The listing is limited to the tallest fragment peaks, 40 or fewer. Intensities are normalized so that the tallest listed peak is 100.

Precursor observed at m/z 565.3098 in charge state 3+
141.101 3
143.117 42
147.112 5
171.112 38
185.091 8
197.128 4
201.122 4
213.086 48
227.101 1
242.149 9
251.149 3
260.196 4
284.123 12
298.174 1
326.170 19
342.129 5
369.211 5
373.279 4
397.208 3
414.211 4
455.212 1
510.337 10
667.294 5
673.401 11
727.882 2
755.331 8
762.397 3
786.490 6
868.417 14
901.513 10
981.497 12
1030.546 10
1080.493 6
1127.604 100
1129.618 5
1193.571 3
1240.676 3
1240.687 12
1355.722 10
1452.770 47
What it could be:
* GLAPDLPEDLYHLIK - high
Modified residues: none; Formula: C79H124N18O23; Intensity explained: 87%; Backbone bonds with an ion: 13 of 14; Protein: Small ribosomal subunit protein uS15 (RPS13, P62277); Precursor neutral mass: 1692.908 Da
Assigned peaks: 143.12 is a2, 147.11 is y1, 171.11 is b2, 185.09 is PD-CO internal, 213.09 is PD internal, 227.10 is PE internal, 242.15 is b3, 251.15 is HL internal, 260.20 is y2, 284.12 is APD internal, 326.17 is PDL internal, 342.13 is PED internal, 373.28 is y3, 397.21 is LAPD internal, 414.21 is LYH internal, 455.21 is DLPE internal, 510.34 is y4, 667.29 is PDLPED internal, 673.40 is y5, 755.33 is PEDLYH internal, 786.49 is y6, 901.51 is y7, 1030.55 is y8, 1127.60 is y9, 1240.69 is y10, 1355.72 is y11, 1452.77 is y12

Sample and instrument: The origin of the sample is Homo sapiens. Conditions of this sample: strain: HCT116; material: cells; treatment: doxorubicin and biotin; dose: doxorubicin 1 µM; biotin 50 µM; time: 24 h; medium: McCoy's 5A with dialyzed FBS; extract: streptavidin enrichment of biotinylated proteins. Peptides were produced with trypsin as the protease. The experiment used Q Exactive as its mass spectrometer. The peak lists were processed by MaxQuant, which moves fragments of known charge to their 1+ m/z.